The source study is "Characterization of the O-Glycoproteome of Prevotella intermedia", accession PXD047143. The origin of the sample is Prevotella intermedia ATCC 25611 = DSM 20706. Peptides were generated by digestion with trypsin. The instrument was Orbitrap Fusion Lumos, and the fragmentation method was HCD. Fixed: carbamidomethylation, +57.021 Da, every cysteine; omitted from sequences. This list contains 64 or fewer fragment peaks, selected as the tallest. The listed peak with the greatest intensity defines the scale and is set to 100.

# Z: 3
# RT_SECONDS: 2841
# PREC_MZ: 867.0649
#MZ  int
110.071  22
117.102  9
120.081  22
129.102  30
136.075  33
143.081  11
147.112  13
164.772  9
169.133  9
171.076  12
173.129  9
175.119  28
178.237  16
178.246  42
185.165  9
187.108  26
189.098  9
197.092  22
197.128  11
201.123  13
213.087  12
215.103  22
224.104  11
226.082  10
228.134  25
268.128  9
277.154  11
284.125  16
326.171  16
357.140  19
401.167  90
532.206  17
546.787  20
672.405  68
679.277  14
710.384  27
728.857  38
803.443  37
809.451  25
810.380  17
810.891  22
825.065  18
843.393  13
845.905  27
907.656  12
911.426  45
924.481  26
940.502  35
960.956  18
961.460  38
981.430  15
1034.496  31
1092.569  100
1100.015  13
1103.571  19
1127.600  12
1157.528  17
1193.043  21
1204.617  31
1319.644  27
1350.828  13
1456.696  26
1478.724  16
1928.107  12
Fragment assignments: 175.12 = y1 +R, 672.41 = y6, 803.44 = y7 +M, 940.50 = y8 +H, 1103.57 = y9 +Y, 1204.62 = y10 +T, 1319.64 = y11 +D, 1456.70 = y12 +H, 728.86 = y12^2, 810.38 = y13^2 +Y, 845.91 = y14^2 +A, 911.43 = y15^2 +M, 960.96 = y16^2 +V, 1034.50 = y17^2 +F, 1100.02 = y18^2 +M, 1157.53 = y19^2 +D, 1193.04 = y20^2 +A, 215.10 = b2 +[Delta:H(2)C(2)]-TS, 401.17 = b4 +AD, 532.21 = b5 +M, 679.28 = b6 +F, 197.09 = b2-H2O, 268.13 = b3-H2O, 187.11 = a2, 169.13 = int(PV-CO), 173.13 = int(SI-CO), 197.13 = int(PV), 201.12 = int(SI), 110.07 = immonium H, 120.08 = immonium F, 136.08 = immonium Y, 961.46 = y16^2 iso1
Candidate: [Delta:H(2)C(2)]-TSADMFVMAYHDTYHMPVSITR
Est. probability: 0.90
Precursor error: +0.9 ppm; Share of listed intensity explained: 58%; Backbone bonds with an ion: 16 of 21; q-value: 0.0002; Neutral mass: 2598.173 Da; Order not shown by the fragments: T1-S2, P17-T21